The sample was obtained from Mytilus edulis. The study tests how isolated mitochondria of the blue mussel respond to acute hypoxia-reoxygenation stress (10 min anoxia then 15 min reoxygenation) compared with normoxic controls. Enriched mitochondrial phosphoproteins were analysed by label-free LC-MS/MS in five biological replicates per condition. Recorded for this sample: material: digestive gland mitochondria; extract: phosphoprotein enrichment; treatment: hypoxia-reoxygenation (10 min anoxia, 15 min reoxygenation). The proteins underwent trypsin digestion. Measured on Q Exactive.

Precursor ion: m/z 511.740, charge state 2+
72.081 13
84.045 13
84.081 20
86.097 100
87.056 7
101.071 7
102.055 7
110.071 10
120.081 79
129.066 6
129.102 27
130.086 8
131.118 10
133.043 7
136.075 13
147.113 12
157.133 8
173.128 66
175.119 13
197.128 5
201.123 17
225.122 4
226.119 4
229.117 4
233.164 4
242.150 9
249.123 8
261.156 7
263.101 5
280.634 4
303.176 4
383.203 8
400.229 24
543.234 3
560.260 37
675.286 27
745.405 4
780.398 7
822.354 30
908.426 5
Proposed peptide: SLFDC(cam)PGAR - confident, 99%
Molecular formula: C43H67N13O14S
Calculated mass: 1021.4651 Da
Matched intensity: 68%
Bond coverage: 6 of 8
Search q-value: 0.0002
Protein: SRCR domain-containing protein (MEDL_37371, A0A8S3T0M2)
Taxon: Mytilus edulis
Residues whose order the peaks leave open: S1-L2, G7-A8
Interpreted peaks: immonium L/I = 86.097, int GA-CO = 101.071, immonium F = 120.081, int GA = 129.066, immonium C(cam) = 133.043, a2 = 173.128, y1 = 175.119, b2 = 201.123, int PGA = 226.119, int FD = 263.101, y5 2+ = 280.634, y3 = 303.176, y4-NH3 = 383.203, y4 = 400.229, y5-NH3 = 543.234, y5 = 560.260, y6 = 675.286, y7 = 822.354